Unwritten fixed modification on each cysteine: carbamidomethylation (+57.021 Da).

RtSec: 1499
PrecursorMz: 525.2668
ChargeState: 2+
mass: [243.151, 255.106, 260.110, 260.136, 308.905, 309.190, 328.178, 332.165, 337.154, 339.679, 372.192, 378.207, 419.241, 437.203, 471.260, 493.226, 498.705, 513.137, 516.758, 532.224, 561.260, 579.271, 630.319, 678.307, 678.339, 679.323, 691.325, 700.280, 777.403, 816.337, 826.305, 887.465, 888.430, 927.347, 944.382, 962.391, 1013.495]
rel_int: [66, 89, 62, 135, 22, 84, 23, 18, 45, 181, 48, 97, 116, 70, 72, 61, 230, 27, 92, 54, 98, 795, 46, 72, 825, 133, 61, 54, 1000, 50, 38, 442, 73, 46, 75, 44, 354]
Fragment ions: 419.241: y(3) | 579.271: y(4) | 678.339: y(5) | 339.679: y(5)++ | 777.403: y(6) | 372.192: b(4) | 471.260: b(5) | 561.260: y(4)-H2O | 888.430: y(7)-NH3 | 255.106: b(3)-H2O | 516.758: p-NH3++
Call: GSQVVCPFR, 0.99
Mods: only the fixed ones
Elemental formula: C45H72N14O13S
Share of listed intensity explained: 58%
Protein match: Putative NADH:ubiquinone oxidoreductase 39 kDa subunit (CHLRE_10g434450v5, Q6V506)
Taxon: Chlamydomonas reinhardtii

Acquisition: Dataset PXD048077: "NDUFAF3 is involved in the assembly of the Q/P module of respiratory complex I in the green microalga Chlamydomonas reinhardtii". Organism of origin: Chlamydomonas reinhardtii. Recorded for this sample: material: purified mitochondria; extract: immunoprecipitation eluate. Digestion: trypsin. The mass spectrometer was Q Exactive.